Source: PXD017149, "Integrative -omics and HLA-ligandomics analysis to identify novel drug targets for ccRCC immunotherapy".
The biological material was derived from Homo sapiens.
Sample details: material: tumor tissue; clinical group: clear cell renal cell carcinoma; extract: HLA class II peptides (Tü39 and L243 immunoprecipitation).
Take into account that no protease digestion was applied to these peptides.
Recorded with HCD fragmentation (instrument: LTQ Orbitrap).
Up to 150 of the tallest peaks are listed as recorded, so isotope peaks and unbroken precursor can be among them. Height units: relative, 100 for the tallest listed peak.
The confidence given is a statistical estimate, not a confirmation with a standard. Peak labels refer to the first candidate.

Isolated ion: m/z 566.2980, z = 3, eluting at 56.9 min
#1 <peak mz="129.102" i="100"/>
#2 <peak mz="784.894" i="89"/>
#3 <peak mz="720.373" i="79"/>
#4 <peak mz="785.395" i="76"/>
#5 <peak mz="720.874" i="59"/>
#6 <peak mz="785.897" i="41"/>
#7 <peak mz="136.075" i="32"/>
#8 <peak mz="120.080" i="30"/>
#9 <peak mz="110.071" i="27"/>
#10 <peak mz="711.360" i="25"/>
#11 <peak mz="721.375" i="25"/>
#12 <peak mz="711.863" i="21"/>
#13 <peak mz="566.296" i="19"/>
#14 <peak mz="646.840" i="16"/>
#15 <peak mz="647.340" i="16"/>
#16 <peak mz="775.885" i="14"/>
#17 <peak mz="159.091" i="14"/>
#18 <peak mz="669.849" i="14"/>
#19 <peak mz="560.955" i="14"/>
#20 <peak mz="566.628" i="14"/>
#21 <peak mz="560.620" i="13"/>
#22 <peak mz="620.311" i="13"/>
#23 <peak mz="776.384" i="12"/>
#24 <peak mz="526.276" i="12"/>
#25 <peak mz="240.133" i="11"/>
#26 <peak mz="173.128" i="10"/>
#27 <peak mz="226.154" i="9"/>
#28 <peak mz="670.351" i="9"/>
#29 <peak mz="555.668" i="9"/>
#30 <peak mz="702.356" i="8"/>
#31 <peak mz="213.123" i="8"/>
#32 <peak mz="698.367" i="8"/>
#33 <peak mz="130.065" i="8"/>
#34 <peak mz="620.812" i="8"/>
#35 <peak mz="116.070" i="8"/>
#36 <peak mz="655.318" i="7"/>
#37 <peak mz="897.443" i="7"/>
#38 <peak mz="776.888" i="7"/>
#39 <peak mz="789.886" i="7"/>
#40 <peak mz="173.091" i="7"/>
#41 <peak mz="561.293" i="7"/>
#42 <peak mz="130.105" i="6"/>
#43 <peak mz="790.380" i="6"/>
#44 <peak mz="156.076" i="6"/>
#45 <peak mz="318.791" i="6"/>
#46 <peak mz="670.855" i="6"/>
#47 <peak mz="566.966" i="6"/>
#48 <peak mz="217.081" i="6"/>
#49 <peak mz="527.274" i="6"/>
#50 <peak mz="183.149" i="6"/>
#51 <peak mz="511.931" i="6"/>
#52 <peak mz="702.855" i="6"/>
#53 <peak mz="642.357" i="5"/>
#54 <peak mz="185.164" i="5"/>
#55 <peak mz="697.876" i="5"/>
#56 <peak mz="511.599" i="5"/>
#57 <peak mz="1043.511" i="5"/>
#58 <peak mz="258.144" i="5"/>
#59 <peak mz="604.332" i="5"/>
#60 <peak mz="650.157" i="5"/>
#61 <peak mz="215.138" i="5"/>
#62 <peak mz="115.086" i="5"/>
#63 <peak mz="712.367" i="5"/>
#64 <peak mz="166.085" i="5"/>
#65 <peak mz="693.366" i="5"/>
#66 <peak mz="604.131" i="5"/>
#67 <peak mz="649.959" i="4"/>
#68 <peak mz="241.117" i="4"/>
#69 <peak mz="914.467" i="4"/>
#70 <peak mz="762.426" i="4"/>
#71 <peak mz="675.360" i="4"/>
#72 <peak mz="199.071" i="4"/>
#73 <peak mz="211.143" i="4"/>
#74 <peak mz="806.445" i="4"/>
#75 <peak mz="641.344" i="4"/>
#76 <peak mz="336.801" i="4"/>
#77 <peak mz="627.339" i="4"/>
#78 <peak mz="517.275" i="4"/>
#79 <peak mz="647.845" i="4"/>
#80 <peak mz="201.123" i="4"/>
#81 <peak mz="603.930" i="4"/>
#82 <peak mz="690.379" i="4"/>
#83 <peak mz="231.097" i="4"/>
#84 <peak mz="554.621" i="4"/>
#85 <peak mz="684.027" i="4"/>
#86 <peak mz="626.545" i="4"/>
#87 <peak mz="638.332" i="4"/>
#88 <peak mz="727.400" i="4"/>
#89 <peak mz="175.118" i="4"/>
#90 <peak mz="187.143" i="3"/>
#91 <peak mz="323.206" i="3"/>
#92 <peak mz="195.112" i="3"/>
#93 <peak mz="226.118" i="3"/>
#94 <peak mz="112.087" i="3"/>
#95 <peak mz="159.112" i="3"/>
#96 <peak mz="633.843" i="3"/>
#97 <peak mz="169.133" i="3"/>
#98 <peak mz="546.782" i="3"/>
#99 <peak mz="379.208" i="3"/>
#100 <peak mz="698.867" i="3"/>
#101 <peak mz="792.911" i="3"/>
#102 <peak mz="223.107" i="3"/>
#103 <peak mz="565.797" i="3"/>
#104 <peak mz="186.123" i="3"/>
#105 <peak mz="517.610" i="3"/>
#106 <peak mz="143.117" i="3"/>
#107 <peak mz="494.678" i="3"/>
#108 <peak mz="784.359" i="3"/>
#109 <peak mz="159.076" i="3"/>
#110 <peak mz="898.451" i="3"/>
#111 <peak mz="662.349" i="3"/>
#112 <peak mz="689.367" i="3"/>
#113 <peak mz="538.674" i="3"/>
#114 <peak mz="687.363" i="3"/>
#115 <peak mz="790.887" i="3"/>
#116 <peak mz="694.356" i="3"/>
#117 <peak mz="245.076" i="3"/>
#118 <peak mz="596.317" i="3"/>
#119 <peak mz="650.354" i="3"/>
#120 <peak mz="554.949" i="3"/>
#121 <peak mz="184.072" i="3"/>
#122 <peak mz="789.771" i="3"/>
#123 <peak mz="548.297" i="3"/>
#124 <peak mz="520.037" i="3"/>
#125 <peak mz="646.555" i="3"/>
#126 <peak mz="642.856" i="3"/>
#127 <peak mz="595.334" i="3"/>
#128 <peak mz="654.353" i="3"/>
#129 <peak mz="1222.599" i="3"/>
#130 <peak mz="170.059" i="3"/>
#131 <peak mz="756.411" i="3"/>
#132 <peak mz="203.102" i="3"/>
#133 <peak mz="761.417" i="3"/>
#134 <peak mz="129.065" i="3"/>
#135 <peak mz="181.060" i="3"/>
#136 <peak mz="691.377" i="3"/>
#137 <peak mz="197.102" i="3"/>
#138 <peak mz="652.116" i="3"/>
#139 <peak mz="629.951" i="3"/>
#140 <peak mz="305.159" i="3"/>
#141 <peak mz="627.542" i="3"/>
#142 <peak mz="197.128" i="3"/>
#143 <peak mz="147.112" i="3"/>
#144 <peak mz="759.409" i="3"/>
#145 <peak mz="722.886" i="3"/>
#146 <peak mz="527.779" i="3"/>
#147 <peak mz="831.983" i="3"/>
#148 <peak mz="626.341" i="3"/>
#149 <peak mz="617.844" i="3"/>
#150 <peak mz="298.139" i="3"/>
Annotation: 784.894 [y12++]; 720.373 [y11++]; 785.395 [y12++ iso1]; 720.874 [y11++ iso1]; 785.897 [y12++ iso2]; 120.080 [Imm-F]; 711.360 [y11-H2O++]; 721.375 [y11++ iso2]; 711.863 [y11-H2O++ iso1]; 566.296 [precursor+++]; 775.885 [y12-H2O++]; 159.091 [Imm-W]; 669.849 [y10++]; 560.955 [precursor-NH3+++ iso1]; 566.628 [precursor+++ iso1]; 560.620 [precursor-NH3+++]; 620.311 [y9++]; 776.384 [y12-H2O++ iso1]; 526.276 [y4]; 240.133 [b2-H2O]; 173.128 [TV-CO internal]; 670.351 [y10++ iso1]; 620.812 [y9++ iso1]; 655.318 [y5]; 897.443 [y7]; 776.888 [y12-H2O++ iso2]; 561.293 [precursor-NH3+++ iso2]; 670.855 [y10++ iso2]; 566.966 [precursor+++ iso2]; 527.274 [y4 iso1]; 258.144 [b2]; 712.367 [y11-H2O++ iso2]; 166.085 [y1]; 241.117 [b2-NH3]; 201.123 [TV internal]; 231.097 [ET internal]; 112.087 [Imm-R-NH3]; 379.208 [y3]; 784.359 [y6]; 898.451 [y7 iso1]; 1222.599 [y9-NH3]; 203.102 [ET-CO internal]; 305.159 [y2-NH3]
Putative peptide: KETVWRLEEFGRF
Conf.: 99%
Elemental formula: C79H117N21O21
Monoisotopic mass: 1695.8733 Da
Precursor error: -0.7 ppm
Explained intensity: 54%
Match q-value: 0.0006
From protein: HLA class II histocompatibility antigen, DR alpha chain (HLA-DRA, P01903)
Organism: Homo sapiens
Observed mass: 1695.872 Da
Stretches of unproven order: W5-R6, G11-R12